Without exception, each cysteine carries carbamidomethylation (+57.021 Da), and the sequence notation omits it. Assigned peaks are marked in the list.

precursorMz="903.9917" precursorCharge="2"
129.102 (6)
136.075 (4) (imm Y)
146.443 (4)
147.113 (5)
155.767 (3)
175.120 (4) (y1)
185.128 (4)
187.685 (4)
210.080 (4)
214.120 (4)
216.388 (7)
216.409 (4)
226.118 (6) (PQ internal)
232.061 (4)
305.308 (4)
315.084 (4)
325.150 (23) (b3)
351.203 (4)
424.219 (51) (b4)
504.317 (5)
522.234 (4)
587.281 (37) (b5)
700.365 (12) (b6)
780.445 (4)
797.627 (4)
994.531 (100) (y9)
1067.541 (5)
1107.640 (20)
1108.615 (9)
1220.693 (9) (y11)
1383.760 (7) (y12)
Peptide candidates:
1) (fo)-APQVYILPPPAEQLSR	tentative, 40%
Observed mass: 1805.969 Da

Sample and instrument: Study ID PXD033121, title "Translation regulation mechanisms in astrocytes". The sample derives from Mus musculus. Proteolysis: trypsin. Recorded with HCD fragmentation (instrument: Q Exactive HF).